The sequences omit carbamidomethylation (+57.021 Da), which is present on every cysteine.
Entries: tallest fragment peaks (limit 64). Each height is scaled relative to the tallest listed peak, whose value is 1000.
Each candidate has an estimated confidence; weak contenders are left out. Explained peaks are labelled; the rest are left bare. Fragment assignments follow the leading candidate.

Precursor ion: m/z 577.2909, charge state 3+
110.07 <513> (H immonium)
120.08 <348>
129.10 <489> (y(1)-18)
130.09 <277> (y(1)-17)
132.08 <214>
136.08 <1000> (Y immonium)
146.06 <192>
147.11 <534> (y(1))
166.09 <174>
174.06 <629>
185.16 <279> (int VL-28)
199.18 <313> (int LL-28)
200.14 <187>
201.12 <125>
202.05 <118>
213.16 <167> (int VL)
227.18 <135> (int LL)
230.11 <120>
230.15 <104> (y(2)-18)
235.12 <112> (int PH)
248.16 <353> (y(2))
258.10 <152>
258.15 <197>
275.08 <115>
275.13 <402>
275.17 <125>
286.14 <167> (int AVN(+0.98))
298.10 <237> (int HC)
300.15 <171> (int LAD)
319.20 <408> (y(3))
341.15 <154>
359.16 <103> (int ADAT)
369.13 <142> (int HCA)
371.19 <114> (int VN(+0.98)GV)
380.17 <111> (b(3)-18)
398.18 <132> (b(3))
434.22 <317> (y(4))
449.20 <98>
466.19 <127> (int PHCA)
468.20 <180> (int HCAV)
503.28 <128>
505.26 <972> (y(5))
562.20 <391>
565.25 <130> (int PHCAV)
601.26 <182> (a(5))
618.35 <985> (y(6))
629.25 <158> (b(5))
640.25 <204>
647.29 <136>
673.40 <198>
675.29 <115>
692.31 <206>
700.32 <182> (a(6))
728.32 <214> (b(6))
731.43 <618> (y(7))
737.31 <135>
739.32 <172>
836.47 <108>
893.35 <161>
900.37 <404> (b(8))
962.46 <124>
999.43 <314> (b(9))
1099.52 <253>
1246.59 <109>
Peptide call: YPHCAVN(+0.98)GVLLADATK (prob. 0.98)
Mods: deamidation on N7
Backbone bonds with an ion: 11 of 15
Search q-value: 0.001
Neutral mass: 1728.851 Da
Stretches of unproven order: Y1-H3, C4-A5, N7-G8

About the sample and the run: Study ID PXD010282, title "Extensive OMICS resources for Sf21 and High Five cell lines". The study's record names Spodoptera frugiperda and Trichoplusia ni. The sample: strain: Sf21; material: cells; extract: tryptic peptides, high pH reversed-phase prefractionated; method: MaxQuant Andromeda peak list, HCD FTMS. The peptides result from digestion with trypsin. The software merged each recognised isotope cluster into one peak at charge 1.